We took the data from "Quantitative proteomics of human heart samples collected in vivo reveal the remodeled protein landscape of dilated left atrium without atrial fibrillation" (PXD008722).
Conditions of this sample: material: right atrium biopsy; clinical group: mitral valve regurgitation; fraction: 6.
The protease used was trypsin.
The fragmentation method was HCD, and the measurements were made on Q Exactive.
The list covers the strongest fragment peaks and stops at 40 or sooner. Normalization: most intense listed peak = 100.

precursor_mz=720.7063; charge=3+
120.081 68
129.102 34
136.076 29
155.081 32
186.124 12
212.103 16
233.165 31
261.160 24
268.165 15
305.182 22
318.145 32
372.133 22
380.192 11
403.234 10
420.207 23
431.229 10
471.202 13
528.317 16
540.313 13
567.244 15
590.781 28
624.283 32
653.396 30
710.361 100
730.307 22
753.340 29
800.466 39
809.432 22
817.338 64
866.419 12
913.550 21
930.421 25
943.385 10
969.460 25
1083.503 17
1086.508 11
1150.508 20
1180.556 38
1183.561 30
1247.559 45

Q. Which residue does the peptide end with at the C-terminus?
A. K = lysine.

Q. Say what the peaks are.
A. y3+ +GTK = 305.182, y4+ +N[Deamidated] = 420.207, y5+ +M[Oxidation] = 567.244, y6+ +Y = 730.307, y7+ +S = 817.338, y8+ +L = 930.421, y10+ +GY = 1150.508, y11+ +P = 1247.559, y11++ = 624.283, b2+ +GK = 186.124, b6+ = 540.313, b7+ +I = 653.396, b8+ +F = 800.466, b9+ +I = 913.550, y1-H2O+ = 129.102, y7-CH4SO+ = 753.340, y8-CH4SO+ = 866.419, y10-CH4SO+ = 1086.508, y11-CH4SO+ = 1183.561, int. PG = 155.081, int. IF-CO = 233.165, int. IF = 261.160, int. PGI = 268.165, int. PGY = 318.145, int. IPGY = 431.229, int. PGIIF = 528.317, imm. F = 120.081, imm. Y = 136.076

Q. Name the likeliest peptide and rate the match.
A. GKSPGIIFIPGYLSYM[Oxidation]N[Deamidated]GTK
Estimated probability: 99%

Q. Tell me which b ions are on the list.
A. b2, b6, b7, b8 and b9.